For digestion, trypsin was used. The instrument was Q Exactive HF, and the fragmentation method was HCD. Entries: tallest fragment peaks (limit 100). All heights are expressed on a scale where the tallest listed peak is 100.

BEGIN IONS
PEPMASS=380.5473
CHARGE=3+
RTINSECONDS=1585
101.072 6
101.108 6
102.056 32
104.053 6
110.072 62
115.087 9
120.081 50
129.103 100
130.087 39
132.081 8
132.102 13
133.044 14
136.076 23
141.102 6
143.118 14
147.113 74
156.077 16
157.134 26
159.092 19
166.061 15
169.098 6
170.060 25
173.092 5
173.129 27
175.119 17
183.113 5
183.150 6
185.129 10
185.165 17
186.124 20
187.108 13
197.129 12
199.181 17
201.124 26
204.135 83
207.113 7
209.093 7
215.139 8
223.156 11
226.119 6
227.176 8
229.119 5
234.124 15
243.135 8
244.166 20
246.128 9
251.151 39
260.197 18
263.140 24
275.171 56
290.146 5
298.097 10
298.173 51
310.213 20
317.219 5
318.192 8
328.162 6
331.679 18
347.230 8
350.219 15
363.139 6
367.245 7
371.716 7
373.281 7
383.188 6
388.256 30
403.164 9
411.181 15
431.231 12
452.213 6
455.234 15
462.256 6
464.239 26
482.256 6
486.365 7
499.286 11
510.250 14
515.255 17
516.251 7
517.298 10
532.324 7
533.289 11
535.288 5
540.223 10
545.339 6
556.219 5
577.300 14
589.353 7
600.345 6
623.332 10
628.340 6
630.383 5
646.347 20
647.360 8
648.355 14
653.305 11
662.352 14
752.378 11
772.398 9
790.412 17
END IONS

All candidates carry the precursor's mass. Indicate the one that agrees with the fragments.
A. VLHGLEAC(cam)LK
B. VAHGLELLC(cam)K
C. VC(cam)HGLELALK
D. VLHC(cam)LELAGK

Candidate D. The counts of b and y ions that match are 5 for A, 3 for B, 2 for C and 12 for D.

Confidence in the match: 99%
Peak assignments:
- 129.10: y1-H2O
- 204.14: y2
- 147.11: y1
- 110.07: imm(H)
- 275.17: y3
- 130.09: y1-NH3
- 102.06: imm(E)
- 388.26: y4
- 464.24: y8++
- 186.12: y2-H2O
- 790.41: y7
- 185.17: a2
- 411.18: internal LHC(cam)
- 350.22: b3
- 455.23: y8-H2O++
- 133.04: imm(C(cam))
- 510.25: b4
- 187.11: y2-NH3
- 499.29: y5-H2O
- 752.38: b6
- 517.30: y5
- 623.33: b5
- 540.22: internal HC(cam)LE
- 403.16: internal C(cam)LE
- 772.40: y7-H2O
- 516.25: internal C(cam)LEL
- 482.26: a4
- 101.11: imm(K)
- 630.38: y6